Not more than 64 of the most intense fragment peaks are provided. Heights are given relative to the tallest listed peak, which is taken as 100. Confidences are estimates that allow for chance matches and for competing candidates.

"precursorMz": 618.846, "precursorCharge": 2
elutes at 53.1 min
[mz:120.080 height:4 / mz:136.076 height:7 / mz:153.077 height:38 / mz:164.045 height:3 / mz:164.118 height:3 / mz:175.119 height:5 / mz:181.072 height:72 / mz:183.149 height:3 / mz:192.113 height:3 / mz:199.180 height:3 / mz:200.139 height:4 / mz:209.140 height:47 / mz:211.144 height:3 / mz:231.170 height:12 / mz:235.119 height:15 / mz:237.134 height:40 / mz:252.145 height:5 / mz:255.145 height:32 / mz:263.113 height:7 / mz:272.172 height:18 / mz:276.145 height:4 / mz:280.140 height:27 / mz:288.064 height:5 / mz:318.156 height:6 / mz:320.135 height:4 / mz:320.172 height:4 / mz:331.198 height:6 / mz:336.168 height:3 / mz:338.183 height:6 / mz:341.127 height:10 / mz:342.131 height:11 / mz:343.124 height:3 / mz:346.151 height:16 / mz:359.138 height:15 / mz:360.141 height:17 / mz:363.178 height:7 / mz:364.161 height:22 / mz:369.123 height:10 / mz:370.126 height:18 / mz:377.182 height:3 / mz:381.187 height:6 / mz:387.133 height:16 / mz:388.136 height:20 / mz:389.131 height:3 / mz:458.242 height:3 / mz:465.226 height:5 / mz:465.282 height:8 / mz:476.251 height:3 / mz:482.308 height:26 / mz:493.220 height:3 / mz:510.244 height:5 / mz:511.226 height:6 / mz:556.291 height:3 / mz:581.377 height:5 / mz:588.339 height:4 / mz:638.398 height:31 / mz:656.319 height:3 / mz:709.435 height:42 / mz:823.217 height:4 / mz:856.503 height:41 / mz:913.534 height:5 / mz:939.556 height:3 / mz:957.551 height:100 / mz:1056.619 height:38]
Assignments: {"175.119": "y1 +R", "272.172": "y2 +P", "482.308": "y4 +PI", "581.377": "y5 +V", "638.398": "y6 +G", "709.435": "y7 +A", "856.503": "y8 +F", "957.551": "y9 +T", "1056.619": "y10 +V", "181.072": "b1 +(carb)-H", "280.140": "b2 +V", "381.187": "b3 +T", "656.319": "b6 +FAG", "255.145": "y2-NH3", "465.282": "y4-NH3", "363.178": "b3-H2O", "510.244": "b4-H2O", "153.077": "a1", "252.145": "a2", "183.149": "PI-CO internal", "211.144": "PI internal", "377.182": "TFAG internal", "120.080": "immonium F"}
Best hit: (carb)-HVTFAGVPIPR - confident
Monoisotopic mass: 1235.6775 Da
Backbone bonds with an ion: 9 of 10
Species: Homo sapiens
Neutral mass: 1235.677 Da

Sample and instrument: Sample source (organism): Homo sapiens. The sample: clinical group: histologically normal; time: adult; material: monocytes; extract: basic reversed-phase peptide fractionation; method: basic reversed-phase fractionation, LTQ Orbitrap Elite; fraction: 18. The method of fragmentation was HCD.